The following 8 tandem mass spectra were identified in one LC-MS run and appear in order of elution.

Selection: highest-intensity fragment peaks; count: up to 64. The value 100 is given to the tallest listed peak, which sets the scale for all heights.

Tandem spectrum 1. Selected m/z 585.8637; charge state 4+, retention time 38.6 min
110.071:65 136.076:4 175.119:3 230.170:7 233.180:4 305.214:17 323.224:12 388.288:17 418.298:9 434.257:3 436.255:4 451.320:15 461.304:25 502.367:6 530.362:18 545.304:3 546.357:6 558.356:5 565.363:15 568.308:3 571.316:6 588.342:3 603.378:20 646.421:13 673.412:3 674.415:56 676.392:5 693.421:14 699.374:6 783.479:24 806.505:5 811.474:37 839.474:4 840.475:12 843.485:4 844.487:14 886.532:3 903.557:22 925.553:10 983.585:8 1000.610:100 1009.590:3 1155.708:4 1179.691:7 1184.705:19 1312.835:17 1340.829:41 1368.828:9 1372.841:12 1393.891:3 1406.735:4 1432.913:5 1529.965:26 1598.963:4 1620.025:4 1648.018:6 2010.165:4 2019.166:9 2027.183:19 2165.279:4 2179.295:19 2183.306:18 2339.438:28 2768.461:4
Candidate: [+304.2071]-LQGAHPK[+304.2071]PPLQNK[+304.2071] (prob. 99%)
Mass error: -0.1 ppm
Share of listed intensity explained: 64%
Taxon: Rattus norvegicus
Annotated peaks: {"immonium H": 110.07, "tag ion": 305.21, "b1": 418.30, "int PPLQ": 436.26, "y1": 451.32, "int PK[+304.2071]-CO": 502.37, "int PK[+304.2071]": 530.36, "b2": 546.36, "y2": 565.36, "b3": 603.38, "a4": 646.42, "b4": 674.42, "y3-NH3": 676.39, "y3": 693.42, "a5": 783.48, "y4": 806.51, "b5": 811.47, "y5-NH3": 886.53, "y5": 903.56, "y6-NH3": 983.59, "y6": 1000.61, "a7": 1312.84, "b7": 1340.83, "y7": 1432.91, "y8": 1529.97, "a10": 1620.03, "b10": 1648.02}

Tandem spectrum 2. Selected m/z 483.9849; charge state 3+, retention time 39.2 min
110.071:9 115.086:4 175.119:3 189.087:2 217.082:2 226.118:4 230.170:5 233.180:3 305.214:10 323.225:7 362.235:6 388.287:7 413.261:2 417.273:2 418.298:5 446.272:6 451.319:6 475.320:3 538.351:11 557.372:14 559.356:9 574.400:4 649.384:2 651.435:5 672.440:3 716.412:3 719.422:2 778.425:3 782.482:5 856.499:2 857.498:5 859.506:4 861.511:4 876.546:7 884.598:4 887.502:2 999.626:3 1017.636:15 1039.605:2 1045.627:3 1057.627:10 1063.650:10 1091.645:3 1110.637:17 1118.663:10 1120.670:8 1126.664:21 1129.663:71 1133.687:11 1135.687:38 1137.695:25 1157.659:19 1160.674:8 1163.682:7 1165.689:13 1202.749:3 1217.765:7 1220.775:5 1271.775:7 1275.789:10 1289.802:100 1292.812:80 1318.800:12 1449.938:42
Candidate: [+304.2071]-IRPQLSK[+304.2071] (prob. 90%)
Mass error: +0.3 ppm
Share of listed intensity explained: 15%
Taxon: Rattus norvegicus
Annotated peaks: {"tag ion": 305.21, "b1": 418.30, "y1": 451.32, "y2": 538.35, "b2-NH3": 557.37, "b2": 574.40, "y3": 651.44, "b4-NH3": 782.48, "y5": 876.55, "b6": 999.63, "parent": 1449.94}

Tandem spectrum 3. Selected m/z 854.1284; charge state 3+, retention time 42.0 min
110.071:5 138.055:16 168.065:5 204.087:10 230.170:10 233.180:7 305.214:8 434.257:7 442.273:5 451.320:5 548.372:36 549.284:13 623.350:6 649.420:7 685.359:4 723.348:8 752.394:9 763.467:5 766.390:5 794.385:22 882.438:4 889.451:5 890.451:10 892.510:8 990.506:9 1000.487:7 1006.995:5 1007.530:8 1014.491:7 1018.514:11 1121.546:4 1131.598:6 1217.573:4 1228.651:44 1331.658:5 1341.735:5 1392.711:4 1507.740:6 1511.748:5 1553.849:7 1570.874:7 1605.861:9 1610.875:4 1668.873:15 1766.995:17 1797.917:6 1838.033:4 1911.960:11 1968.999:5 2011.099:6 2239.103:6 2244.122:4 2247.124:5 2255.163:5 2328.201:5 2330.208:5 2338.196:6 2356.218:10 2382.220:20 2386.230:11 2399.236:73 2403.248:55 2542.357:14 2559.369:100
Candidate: [+304.2071]-EDSSAPVMK[+304.2071]DENTPK[+304.2071] (prob. 99%)
Mass error: -1.5 ppm
Share of listed intensity explained: 30%
Annotated peaks: {"tag ion": 305.21, "b1": 434.26, "y1": 451.32, "y2": 548.37, "b2": 549.28, "y3": 649.42, "b4": 723.35, "y4": 763.47, "a5": 766.39, "b5": 794.39, "b11-H2O++": 890.45, "y5": 892.51, "b7": 990.51, "y6": 1007.53, "b8": 1121.55, "b9": 1553.85, "y8": 1570.87, "b10": 1668.87, "y10": 1767.00, "b11": 1797.92, "y11": 1838.03, "b12": 1911.96}

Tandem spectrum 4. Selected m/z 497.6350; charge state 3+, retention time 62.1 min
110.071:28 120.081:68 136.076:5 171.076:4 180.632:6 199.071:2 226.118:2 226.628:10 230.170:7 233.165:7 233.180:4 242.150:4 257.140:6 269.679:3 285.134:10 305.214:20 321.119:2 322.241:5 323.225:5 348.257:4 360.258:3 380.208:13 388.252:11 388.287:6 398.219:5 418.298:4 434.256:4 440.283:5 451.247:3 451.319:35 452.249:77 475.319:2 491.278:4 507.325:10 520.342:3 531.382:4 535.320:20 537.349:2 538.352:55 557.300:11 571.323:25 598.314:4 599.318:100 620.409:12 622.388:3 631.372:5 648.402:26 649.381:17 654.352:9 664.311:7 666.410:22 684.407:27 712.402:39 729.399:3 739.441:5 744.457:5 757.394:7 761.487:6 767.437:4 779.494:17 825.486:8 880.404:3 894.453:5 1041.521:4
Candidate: [+304.2071]-M[+15.9949]FILQSK[+304.2071] (prob. 99%)
Mass error: +0.5 ppm
Share of listed intensity explained: 68%
Taxon: Rattus norvegicus
Annotated peaks: {"immonium F": 120.08, "int LQ": 242.15, "y2++": 269.68, "tag ion": 305.21, "y1": 451.32, "b1": 452.25, "y2-H2O": 520.34, "b2-CH4SO": 535.32, "y2": 538.35, "a2": 571.32, "b2": 599.32, "y3-H2O": 648.40, "y3-NH3": 649.38, "y3": 666.41, "a3": 684.41, "b3": 712.40, "y4-H2O": 761.49, "y4": 779.49, "b4": 825.49}

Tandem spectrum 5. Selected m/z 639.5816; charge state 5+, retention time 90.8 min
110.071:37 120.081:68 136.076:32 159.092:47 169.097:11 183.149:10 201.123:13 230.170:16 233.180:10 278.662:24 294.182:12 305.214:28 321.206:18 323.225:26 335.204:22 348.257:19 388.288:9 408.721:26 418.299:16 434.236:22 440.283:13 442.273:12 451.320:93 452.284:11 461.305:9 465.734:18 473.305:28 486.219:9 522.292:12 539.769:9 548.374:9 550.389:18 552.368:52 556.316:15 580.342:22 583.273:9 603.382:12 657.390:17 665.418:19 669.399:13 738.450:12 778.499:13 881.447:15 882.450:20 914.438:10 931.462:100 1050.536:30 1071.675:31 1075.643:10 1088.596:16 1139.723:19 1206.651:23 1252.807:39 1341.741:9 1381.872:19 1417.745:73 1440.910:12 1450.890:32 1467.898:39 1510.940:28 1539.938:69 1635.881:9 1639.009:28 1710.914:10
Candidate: [+304.2071]-GVAGALRPLLQSAVPATSEPPVLDVK[+304.2071] (prob. 90%)
Mass error: -0.5 ppm
Share of listed intensity explained: 24%
Taxon: Rattus norvegicus
Annotated peaks: {"int PPV": 294.18, "tag ion": 305.21, "y1": 451.32, "int PLLQ": 452.28, "b2": 461.31, "int PATSE": 486.22, "int PPVLD": 522.29, "y2": 550.39, "int PATSEP": 583.27, "y3": 665.42, "y4": 778.50, "y7": 1071.68, "b9": 1139.72, "b10": 1252.81, "b12": 1467.90}

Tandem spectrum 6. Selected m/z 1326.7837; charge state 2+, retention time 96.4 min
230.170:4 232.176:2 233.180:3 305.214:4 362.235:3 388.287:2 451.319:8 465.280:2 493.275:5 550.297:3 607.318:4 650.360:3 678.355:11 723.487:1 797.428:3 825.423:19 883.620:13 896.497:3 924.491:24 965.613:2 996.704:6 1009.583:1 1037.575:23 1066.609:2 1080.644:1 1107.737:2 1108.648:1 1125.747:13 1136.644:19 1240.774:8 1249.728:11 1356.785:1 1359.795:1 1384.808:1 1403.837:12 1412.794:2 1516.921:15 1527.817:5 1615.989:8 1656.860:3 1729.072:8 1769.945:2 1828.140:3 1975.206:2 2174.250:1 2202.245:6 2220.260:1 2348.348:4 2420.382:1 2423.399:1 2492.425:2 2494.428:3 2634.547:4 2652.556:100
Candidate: [+304.2071]-GMGGAFVLVLYDEIK[+304.2071]K[+304.2071] (prob. 99%)
Mass error: -0.5 ppm
Share of listed intensity explained: 91%
Annotated peaks: {"tag ion": 305.21, "b1": 362.24, "y1": 451.32, "a2": 465.28, "b2": 493.28, "b3": 550.30, "b4": 607.32, "a5": 650.36, "b5": 678.36, "a6": 797.43, "b6": 825.42, "y2": 883.62, "a7": 896.50, "b7": 924.49, "y3": 996.70, "a8": 1009.58, "b8": 1037.58, "y14++": 1080.64, "y4-H2O": 1107.74, "a9": 1108.65, "y4": 1125.75, "b9": 1136.64, "y5": 1240.77, "b10": 1249.73, "y6": 1403.84, "b11": 1412.79, "y7": 1516.92, "b12": 1527.82, "y8": 1615.99, "b13": 1656.86, "y9": 1729.07, "b14": 1769.95, "y10": 1828.14, "y11": 1975.21, "a15": 2174.25, "b15": 2202.25, "parent": 2652.56}

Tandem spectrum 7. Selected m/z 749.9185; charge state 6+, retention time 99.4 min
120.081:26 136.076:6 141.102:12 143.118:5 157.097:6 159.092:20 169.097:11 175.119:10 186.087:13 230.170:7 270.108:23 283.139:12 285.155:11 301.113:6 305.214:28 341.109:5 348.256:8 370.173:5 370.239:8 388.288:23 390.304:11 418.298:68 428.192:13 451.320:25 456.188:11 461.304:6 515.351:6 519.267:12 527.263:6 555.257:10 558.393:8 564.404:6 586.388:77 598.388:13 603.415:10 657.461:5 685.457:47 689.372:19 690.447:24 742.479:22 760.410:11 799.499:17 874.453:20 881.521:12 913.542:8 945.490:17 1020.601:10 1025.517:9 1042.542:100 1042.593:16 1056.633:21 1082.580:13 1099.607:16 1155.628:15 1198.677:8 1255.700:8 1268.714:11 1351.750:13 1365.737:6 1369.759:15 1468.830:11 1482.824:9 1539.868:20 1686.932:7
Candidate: [+304.2071]-LPAVGGNEGVGQVIAVGSSVSGLK[+304.2071]PGDWVIPANAGLGTWR (prob. 99%)
Mass error: -0.1 ppm
Share of listed intensity explained: 73%
Taxon: Rattus norvegicus
Annotated peaks: {"int PA-CO": 141.10, "int VG": 157.10, "immonium W": 159.09, "int PA": 169.10, "y1": 175.12, "int GQ": 186.09, "int PGD": 270.11, "int PAN": 283.14, "int VGQ": 285.16, "int GNE": 301.11, "tag ion": 305.21, "a1": 390.30, "b1": 418.30, "int PGDW": 456.19, "b2": 515.35, "y4": 519.27, "int PGDWV": 555.26, "a3": 558.39, "b3": 586.39, "int GLK[+304.2071]": 603.42, "a4": 657.46, "b4": 685.46, "y6": 689.37, "int SGLK[+304.2071]": 690.45, "b5": 742.48, "y7": 760.41, "b6": 799.50, "y8": 874.45, "b7": 913.54, "y9": 945.49, "y10-NH3": 1025.52, "y10": 1042.54, "b8": 1042.59, "b9-NH3": 1082.58, "b9": 1099.61, "y11": 1155.63, "b10": 1198.68, "b11": 1255.70, "b12-H2O": 1365.74, "b13": 1482.82}

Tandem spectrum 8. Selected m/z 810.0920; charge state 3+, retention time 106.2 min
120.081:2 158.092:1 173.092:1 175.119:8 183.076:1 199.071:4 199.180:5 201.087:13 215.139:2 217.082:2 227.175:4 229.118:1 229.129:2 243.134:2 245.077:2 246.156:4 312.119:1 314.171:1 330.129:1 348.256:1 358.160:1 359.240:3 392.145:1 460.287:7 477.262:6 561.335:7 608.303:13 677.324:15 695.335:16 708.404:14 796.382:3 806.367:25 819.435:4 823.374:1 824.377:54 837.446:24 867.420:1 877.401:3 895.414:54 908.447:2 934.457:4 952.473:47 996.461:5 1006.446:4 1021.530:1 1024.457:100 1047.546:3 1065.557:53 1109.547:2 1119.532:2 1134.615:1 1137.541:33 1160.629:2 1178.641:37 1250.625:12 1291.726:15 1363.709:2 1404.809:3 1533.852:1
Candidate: [+304.2071]-GDMSEAELLILDEFTTLAR (prob. 99%)
Mass error: +0.6 ppm
Share of listed intensity explained: 99%
Taxon: Rattus norvegicus
Annotated peaks: {"immonium F": 120.08, "y1-NH3": 158.09, "int EA-CO": 173.09, "y1": 175.12, "int EA-H2O": 183.08, "int SE-H2O": 199.07, "int LL-CO": 199.18, "int EA": 201.09, "int TL": 215.14, "int SE": 217.08, "int LL": 227.18, "int LD": 229.12, "y2-NH3": 229.13, "int EL": 243.13, "int DE": 245.08, "y2": 246.16, "int EAE-H2O": 312.12, "int AEL": 314.17, "int EAE": 330.13, "int LDE": 358.16, "y3": 359.24, "int DEF": 392.15, "y4": 460.29, "b2": 477.26, "y5": 561.34, "b3": 608.30, "b4-H2O": 677.32, "b4": 695.34, "y6": 708.40, "a5": 796.38, "b5-H2O": 806.37, "y7-H2O": 819.44, "b5": 824.38, "y7": 837.45, "a6": 867.42, "b6-H2O": 877.40, "b6": 895.41, "y8-H2O": 934.46, "y8": 952.47, "a7": 996.46, "b7-H2O": 1006.45, "b7": 1024.46, "y9-H2O": 1047.55, "y9": 1065.56, "a8": 1109.55, "b8-H2O": 1119.53, "b8": 1137.54, "y10-H2O": 1160.63, "y10": 1178.64, "b9": 1250.63, "y11": 1291.73, "b10": 1363.71, "y12": 1404.81, "y13": 1533.85}

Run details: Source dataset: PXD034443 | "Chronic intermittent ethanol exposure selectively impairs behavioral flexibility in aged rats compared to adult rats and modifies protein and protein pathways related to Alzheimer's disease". Organism: Rattus norvegicus. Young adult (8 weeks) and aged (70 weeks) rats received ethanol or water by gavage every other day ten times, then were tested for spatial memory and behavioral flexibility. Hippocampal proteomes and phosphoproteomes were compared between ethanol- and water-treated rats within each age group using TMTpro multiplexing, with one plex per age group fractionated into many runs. Recorded for this sample: material: hippocampus; time: aged (70 weeks old at start); tmt mix: ethanol gavage and water gavage rats; fraction: 18. Protease for the digest: trypsin. Acquisition was done on Q Exactive HF.